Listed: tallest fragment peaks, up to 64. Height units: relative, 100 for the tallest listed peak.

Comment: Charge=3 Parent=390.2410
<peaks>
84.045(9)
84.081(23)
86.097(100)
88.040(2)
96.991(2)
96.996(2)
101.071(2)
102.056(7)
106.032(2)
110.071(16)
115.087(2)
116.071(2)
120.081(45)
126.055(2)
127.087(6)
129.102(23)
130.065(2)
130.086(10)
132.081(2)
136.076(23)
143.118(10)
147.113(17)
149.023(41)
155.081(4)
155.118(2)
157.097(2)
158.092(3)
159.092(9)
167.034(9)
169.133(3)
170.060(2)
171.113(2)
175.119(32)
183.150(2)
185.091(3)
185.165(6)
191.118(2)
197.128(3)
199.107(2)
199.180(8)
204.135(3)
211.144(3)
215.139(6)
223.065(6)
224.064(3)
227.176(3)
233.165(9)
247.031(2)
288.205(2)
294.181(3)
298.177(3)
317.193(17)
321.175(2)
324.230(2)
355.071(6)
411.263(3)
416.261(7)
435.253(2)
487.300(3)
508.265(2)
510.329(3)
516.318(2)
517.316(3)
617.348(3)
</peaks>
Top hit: SPILVATAVAAR, probability 99%
Modified residues: none | Molecular formula: C52H93N15O15 | Calculated monoisotopic mass: 1167.6976 Da | Intensity explained: 33% | Backbone bonds with an ion: 8 of 11 | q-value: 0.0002 | Neutral mass: 1167.701 Da
Assignments: 86.097 (immonium L/I), 175.119 (y(1)), 317.193 (y(3)), 416.261 (y(4)), 158.092 (y(1)-17), 487.300 (y(5)), 298.177 (b(3)), 411.263 (b(4)), 185.091 (b(2)), 510.329 (b(5)), 157.097 (a(2)), 324.230 (int(PIL))

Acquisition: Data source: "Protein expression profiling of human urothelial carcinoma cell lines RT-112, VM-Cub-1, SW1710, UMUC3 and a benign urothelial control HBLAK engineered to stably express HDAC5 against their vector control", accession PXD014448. Organism(s): Homo sapiens. Experimental condition: strain: SW1710; material: cultured cells; genotype: empty vector control; health: urothelial carcinoma; medium: DMEM GlutaMAX with 10% fetal calf serum. The protease here was trypsin. Acquired on Q Exactive with HCD.